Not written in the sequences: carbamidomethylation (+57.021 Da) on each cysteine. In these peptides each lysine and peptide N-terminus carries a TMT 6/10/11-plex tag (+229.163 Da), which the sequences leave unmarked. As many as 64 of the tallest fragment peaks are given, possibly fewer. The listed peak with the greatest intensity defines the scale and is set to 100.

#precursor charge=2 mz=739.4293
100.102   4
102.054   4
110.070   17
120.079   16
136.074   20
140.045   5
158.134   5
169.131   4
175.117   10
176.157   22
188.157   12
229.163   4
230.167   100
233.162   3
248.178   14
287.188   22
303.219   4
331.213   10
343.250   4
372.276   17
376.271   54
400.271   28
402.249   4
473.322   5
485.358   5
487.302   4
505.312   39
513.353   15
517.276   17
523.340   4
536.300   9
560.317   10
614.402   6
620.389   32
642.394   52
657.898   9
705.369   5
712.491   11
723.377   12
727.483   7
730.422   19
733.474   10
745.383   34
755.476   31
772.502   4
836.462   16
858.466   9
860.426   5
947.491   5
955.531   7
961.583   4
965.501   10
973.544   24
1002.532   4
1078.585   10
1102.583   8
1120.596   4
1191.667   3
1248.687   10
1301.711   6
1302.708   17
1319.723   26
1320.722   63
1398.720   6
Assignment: TADIDIPFK
P(correct): 0.99
Also possible: n/a
Modifications: only the fixed ones; Formula: C63[13C]8H114N12[15N]2O19; Monoisotopic mass: 1476.8594 Da; Mass error: -10.4 ppm; Source protein: Uncharacterized protein (NEMVEDRAFT_v1g197457, A7RI46); Protein positions: 547-555; Protein's organism: Nematostella vectensis; Precursor neutral mass: 1476.844 Da; Stretches of unproven order: I4-D5
Identified fragments:
376.271  y1 +K
523.340  y2 +F
620.389  y3 +P
733.474  y4 +I
961.583  y6 +ID
331.213  b1 +T
402.249  b2 +A
517.276  b3 +D
745.383  b5 +ID
858.466  b6 +I
1102.583  b8 +PF
303.219  a1
730.422  p-H2O++
120.079  F immonium
230.167  tag ion

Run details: The sample was prepared from Nematostella vectensis. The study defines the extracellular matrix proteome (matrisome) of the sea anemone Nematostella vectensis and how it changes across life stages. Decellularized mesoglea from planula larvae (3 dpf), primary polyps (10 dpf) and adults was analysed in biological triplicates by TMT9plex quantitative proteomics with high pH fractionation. Experimental condition: material: decellularized mesoglea (extracellular matrix). The peptides come from proteins digested with trypsin. The measurements were made on Q Exactive.